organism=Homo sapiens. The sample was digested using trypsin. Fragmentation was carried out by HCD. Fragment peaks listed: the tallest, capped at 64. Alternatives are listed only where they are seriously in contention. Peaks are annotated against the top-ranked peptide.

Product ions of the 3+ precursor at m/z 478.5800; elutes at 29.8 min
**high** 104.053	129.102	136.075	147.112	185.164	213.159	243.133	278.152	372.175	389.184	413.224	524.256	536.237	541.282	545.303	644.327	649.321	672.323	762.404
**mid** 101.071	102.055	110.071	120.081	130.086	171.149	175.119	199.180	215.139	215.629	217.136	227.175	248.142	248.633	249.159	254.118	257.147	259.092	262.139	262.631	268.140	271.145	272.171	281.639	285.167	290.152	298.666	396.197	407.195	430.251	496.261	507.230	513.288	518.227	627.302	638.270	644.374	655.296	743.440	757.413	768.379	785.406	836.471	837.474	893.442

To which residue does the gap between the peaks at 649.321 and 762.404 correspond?
Delta = 113.083; match: leucine or isoleucine (L/I) (residue mass 113.084).

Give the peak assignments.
[(101.07, "a1"), (102.06, "E immonium"), (104.05, "M immonium"), (129.10, "y1-H2O"), (130.09, "y1-NH3"), (147.11, "y1"), (199.18, "int(IL-CO)"), (215.14, "int(LE-CO)"), (227.18, "int(IL)"), (243.13, "int(LE)"), (259.09, "int(EE)"), (262.14, "b4-H2O 2+"), (262.63, "b4-NH3 2+"), (268.14, "b2-NH3"), (271.15, "b4 2+"), (278.15, "y2"), (285.17, "b2"), (372.18, "int(LEE)"), (389.18, "y3-H2O"), (396.20, "b3-NH3"), (407.20, "y3"), (413.22, "b3"), (513.29, "a4"), (518.23, "y4-H2O"), (524.26, "b4-NH3"), (536.24, "y4"), (541.28, "b4"), (644.33, "y10-H2O 2+"), (649.32, "y5"), (655.30, "b5-NH3"), (672.32, "b5"), (757.41, "a6"), (762.40, "y6"), (768.38, "b6-NH3"), (785.41, "b6"), (893.44, "y7")]

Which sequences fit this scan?
  QRQQMILEEMK: almost certain, 99%

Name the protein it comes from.
Bromodomain adjacent to zinc finger domain protein 2A (BAZ2A, Q9UIF9), residues 811 to 821.

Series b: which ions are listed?
b2, b3, b4, b5 and b6.